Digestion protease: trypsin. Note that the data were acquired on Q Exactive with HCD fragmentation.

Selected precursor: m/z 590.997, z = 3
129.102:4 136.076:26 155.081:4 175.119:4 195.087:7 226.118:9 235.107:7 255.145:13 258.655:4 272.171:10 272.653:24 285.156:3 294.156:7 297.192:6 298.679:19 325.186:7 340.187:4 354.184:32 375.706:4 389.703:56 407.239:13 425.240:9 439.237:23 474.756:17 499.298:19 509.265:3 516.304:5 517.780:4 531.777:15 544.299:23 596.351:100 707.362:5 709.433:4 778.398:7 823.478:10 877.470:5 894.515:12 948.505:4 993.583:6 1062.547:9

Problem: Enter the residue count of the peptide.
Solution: 17 residues in total.

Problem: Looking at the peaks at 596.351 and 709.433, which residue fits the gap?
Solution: Observed difference: 113.082. Matching residue: leucine or isoleucine (L/I). Residue mass: 113.084.

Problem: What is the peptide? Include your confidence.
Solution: HGVIHYAVANIPGAVPR 99%

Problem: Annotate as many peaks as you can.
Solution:
596.35,y6
389.70,b7²⁺
354.18,b6²⁺
136.08,Imm-Y
272.65,b5²⁺
544.30,b5
439.24,b8²⁺
499.30,y5
298.68,y6²⁺
474.76,b9²⁺
531.78,b10²⁺
255.15,y2-NH3
407.24,b4
894.52,y9
272.17,y2
823.48,y8
226.12,internal PGA
1062.55,b10
294.16,b3
778.40,b7
235.11,internal YA
325.19,internal NIP
195.09,b2
993.58,y10
877.47,b8
707.36,b6
516.30,a5
948.51,b9
155.08,internal PG
709.43,y7
175.12,y1
285.16,internal VAN

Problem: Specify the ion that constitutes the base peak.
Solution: The peak at m/z 596.351 comes from y6, that is, the last 6 residues (PGAVPR), charge 1+.

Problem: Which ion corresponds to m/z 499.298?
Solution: Ion y5 is the peak at m/z 499.298: the last 5 residues (GAVPR), charge 1+.

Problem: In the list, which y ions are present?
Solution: y1, y2, y5, y6, y7, y8, y9 and y10.